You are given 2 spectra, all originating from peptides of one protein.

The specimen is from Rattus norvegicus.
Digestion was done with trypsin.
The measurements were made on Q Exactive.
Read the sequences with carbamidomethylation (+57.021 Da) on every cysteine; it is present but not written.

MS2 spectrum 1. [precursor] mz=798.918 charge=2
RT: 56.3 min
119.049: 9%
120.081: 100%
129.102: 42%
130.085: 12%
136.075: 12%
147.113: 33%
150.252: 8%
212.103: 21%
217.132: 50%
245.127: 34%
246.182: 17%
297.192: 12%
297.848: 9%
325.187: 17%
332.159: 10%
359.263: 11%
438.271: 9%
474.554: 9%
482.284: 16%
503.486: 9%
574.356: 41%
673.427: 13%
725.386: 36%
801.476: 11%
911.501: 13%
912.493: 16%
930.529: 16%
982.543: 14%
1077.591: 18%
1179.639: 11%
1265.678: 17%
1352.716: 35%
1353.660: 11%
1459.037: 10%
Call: FPSSTFEQVSQLVK
Est. probability: 99%
Next best: none close
Marked peaks:
119.049: 9% "?"
120.081: 100% "imm. F"
129.102: 42% "y1-H2O"
130.085: 12% "y1-NH3"
136.075: 12% "?"
147.113: 33% "y1"
150.252: 8% "?"
212.103: 21% "?"
217.132: 50% "a2"
245.127: 34% "b2"
246.182: 17% "y2"
297.192: 12% "?"
297.848: 9% "?"
325.187: 17% "?"
332.159: 10% "b3"
359.263: 11% "y3"
438.271: 9% "?"
474.554: 9% "?"
482.284: 16% "?"
503.486: 9% "?"
574.356: 41% "y5"
673.427: 13% "y6"
725.386: 36% "y13^2"
801.476: 11% "y7"
911.501: 13% "?"
912.493: 16% "?"
930.529: 16% "y8"
982.543: 14% "?"
1077.591: 18% "y9"
1179.639: 11% "?"
1265.678: 17% "y11"
1352.716: 35% "y12"
1353.660: 11% "?"
1459.037: 10% "?"
Likely co-fragmented peptide: PGGLLLGDEAPNFEANTTIGHIR, charge 3, m/z 798.08; its peaks: b3 212.103, b4 325.187, b5 438.271, y4 482.284, y8 911.501, y9 982.543

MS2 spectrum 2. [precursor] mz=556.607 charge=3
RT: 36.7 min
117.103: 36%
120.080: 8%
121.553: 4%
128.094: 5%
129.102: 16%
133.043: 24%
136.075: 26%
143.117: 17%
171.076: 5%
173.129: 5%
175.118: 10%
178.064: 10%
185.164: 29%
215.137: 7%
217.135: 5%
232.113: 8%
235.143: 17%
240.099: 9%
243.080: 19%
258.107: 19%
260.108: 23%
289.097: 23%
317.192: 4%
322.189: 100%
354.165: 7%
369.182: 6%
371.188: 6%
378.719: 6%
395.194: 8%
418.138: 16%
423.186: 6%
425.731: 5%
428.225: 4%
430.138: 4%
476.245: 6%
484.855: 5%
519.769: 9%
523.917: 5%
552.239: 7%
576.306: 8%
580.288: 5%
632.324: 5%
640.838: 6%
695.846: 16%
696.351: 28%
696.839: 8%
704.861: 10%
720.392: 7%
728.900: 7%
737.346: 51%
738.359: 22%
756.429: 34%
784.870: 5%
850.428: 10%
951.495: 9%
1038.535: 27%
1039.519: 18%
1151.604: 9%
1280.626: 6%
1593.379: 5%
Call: VCQELSTLGKDDFR
Est. probability: 99%
Next best: none close
Marked peaks:
117.103: 36% "?"
120.080: 8% "imm. F"
121.553: 4% "?"
128.094: 5% "?"
129.102: 16% "?"
133.043: 24% "imm. C(cam)"
136.075: 26% "?"
143.117: 17% "?"
171.076: 5% "?"
173.129: 5% "?"
175.118: 10% "y1"
178.064: 10% "?"
185.164: 29% "?"
215.137: 7% "int(TL)"
217.135: 5% "?"
232.113: 8% "a2"
235.143: 17% "?"
240.099: 9% "int(QE-H2O)"
243.080: 19% "?"
258.107: 19% "int(QE)"
260.108: 23% "b2"
289.097: 23% "int(CQ)"
317.192: 4% "?"
322.189: 100% "y2"
354.165: 7% "?"
369.182: 6% "y6^2"
371.188: 6% "?"
378.719: 6% "?"
395.194: 8% "?"
418.138: 16% "int(CQE)"
423.186: 6% "?"
425.731: 5% "y7^2"
428.225: 4% "?"
430.138: 4% "?"
476.245: 6% "y8^2"
484.855: 5% "?"
519.769: 9% "y9^2"
523.917: 5% "?"
552.239: 7% "y4"
576.306: 8% "y10^2"
580.288: 5% "?"
632.324: 5% "y11-NH3^2"
640.838: 6% "y11^2"
695.846: 16% "y12-H2O^2"
696.351: 28% "y12-NH3^2"
696.839: 8% "?"
704.861: 10% "y12^2"
720.392: 7% "?"
728.900: 7% "?"
737.346: 51% "y6"
738.359: 22% "b13-H2O^2"
756.429: 34% "?"
784.870: 5% "y13^2"
850.428: 10% "y7"
951.495: 9% "y8"
1038.535: 27% "y9"
1039.519: 18% "?"
1151.604: 9% "y10"
1280.626: 6% "y11"
1593.379: 5% "?"

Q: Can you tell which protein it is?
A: Vitamin D-binding protein (Gc, P04276).

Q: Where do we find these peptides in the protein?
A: VCQELSTLGKDDFR (28-41), FPSSTFEQVSQLVK (52-65).

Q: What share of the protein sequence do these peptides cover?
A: Coverage = 28/476 residues = 6%.